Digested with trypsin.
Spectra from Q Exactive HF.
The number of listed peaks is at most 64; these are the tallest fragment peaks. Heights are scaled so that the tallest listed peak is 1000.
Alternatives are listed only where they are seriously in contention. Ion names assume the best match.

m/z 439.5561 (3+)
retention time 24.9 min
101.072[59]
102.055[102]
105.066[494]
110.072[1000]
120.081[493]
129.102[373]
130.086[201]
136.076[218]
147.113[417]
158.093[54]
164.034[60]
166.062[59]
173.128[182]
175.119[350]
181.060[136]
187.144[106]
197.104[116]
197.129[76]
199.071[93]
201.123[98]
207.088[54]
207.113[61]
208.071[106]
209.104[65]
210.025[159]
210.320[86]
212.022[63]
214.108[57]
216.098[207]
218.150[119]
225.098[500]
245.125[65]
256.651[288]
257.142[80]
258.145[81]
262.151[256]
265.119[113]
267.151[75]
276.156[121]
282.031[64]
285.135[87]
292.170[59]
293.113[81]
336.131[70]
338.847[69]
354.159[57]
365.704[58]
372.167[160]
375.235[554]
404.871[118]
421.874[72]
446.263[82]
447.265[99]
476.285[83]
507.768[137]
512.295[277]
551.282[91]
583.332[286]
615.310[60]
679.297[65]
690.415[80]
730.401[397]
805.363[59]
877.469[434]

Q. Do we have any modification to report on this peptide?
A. Modifications to report: none.

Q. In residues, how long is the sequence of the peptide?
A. 11 residues in total.

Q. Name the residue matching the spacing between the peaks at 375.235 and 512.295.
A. Subtraction gives 137.060, which matches the residue mass of histidine (H) (137.059).

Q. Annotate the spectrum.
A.
175.119  y1 +R
262.151  y2 +S
375.235  y3 +L
512.295  y4 +H
256.651  y4++
583.332  y5 +A
292.170  y5++
730.401  y6 +F
365.704  y6++
877.469  y7 +F
507.768  y8++ +H
338.847  y8+++
551.282  y9++ +S
615.310  y10++ +Q
216.098  b2 +SQ
805.363  b7
158.093  y1-NH3
245.125  y2-NH3
199.071  b2-NH3
173.128  internal LS-CO
197.104  internal SH-CO
201.123  internal LS
207.088  internal SH-H2O
209.104  internal AH
225.098  internal SH
257.142  internal HF-CO
285.135  internal HF
354.159  internal SHF-H2O
372.167  internal SHF
101.072  Q immonium
110.072  H immonium
120.081  F immonium

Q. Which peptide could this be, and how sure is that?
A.
* SQSHFFAHLSR	0.99